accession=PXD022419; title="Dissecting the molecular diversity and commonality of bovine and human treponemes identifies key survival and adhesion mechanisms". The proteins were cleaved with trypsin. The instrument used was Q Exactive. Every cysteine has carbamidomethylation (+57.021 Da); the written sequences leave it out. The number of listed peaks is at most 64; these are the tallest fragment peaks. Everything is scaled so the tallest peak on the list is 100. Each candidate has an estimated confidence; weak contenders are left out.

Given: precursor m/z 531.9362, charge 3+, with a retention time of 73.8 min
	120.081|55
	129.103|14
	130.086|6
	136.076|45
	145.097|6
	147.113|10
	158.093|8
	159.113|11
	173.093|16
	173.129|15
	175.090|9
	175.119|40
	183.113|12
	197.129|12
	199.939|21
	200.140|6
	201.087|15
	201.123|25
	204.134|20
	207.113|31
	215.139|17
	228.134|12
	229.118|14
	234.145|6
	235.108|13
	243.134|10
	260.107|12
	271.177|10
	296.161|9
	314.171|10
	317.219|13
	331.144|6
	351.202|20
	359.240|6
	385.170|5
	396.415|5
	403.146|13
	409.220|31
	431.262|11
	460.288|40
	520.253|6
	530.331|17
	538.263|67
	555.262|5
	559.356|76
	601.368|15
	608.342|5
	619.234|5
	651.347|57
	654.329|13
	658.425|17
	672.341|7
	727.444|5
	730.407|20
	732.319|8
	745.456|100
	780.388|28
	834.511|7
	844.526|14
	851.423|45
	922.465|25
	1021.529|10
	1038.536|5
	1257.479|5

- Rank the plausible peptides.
  ELAMQVAAEIESFR
P(correct): 99%
Alternative assignments: -

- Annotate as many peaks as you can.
  * 120.081 = imm. F
* 158.093 = y1-NH3
* 175.119 = y1
* 215.139 = a2
* 243.134 = b2
* 296.161 = b3-H2O
* 314.171 = b3
* 331.144 = internal-AMQ
* 409.220 = y3
* 520.253 = y4-H2O
* 538.263 = y4
* 555.262 = b5-H2O
* 651.347 = y5
* 654.329 = b6-H2O
* 672.341 = b6
* 780.388 = y6
* 851.423 = y7
* 922.465 = y8
* 1021.529 = y9
* 1038.536 = b10-H2O

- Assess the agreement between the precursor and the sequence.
  The theoretical m/z is 531.9362, which gives an error of 0.0 ppm.